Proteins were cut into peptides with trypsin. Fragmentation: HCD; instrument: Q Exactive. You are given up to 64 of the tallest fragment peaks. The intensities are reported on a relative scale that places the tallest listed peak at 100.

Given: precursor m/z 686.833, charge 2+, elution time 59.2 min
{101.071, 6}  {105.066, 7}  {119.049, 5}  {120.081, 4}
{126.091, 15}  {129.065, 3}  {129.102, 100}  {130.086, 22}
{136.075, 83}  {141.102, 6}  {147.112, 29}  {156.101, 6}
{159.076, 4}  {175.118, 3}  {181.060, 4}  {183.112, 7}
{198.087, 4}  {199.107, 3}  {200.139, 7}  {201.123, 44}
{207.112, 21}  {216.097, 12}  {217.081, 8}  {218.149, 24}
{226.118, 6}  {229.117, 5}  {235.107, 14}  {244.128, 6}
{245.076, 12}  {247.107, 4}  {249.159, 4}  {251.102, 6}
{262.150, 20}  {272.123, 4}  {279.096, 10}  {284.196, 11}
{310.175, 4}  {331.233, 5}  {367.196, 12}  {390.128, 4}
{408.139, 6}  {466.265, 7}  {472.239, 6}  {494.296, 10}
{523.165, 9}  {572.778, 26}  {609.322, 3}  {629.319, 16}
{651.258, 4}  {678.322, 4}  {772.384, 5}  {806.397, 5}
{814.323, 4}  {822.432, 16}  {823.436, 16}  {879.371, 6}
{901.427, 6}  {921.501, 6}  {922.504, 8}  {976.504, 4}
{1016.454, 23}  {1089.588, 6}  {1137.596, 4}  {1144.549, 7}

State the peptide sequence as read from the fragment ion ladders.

The precursor's neutral mass is 1371.651 Da, given m/z 686.833 and charge 2+.

y ions in order from the C-terminus, measured from water plus a proton (19.018):
y1 147.112: +128.094 = K
y2 218.149: +71.037 = A
y3 331.233: +113.084 = L/I
y4 494.296: +163.063 = Y
y5 609.322: +115.026 = D
y6 772.384: +163.062 = Y
y7 901.427: +129.043 = E
y8 1016.454: +115.027 = D
y9 1144.549: +128.095 = K
MH+ minus the last y ion: 228.11 = a gap that fits D + L/I, or E + V, or M + P (order open)

b series, N-terminal residue first, counted from a proton (1.007):
b2 229.117: +228.110 = a gap that fits D + L/I, or E + V, or M + P (order open)
b4 472.239: +243.122 = a gap that fits D + K, or R + S (order open)
b ion 879.371: +407.132 = residues not identified by this step

Combined: [gap 228.110]KDEYDYLAK. These steps give only the mass of each gap. Leu and Ile weigh the same, so both are written L.

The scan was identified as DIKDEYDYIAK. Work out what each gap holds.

228.110 Da is DI, whose residues add up to 228.111.
The whole peptide comes to 1371.656 Da, against 1371.651 measured.

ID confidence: 99%
Fragment assignments:
mz,ion
147.112,y1
218.149,y2
331.233,y3
494.296,y4
609.322,y5
772.384,y6
901.427,y7
1016.454,y8
1144.549,y9
572.778,y9^2+
629.319,y10^2+
229.117,b2
472.239,b4
879.371,b7
129.102,y1-H2O
130.086,y1-NH3
200.139,y2-H2O
201.123,a2
678.322,p-NH3^2+
217.081,int DE-CO
244.128,int KD
245.076,int DE
251.102,int YD-CO
279.096,int YD
390.128,int DEY-H2O
408.139,int DEY
523.165,int DEYD
136.075,immonium Y
Likely also present: YASQVGALDVGYK, charge 2, m/z 685.85; its peaks: b2 235.107, y2 310.175, y3 367.196, y4 466.265, y8 822.432, y9 921.501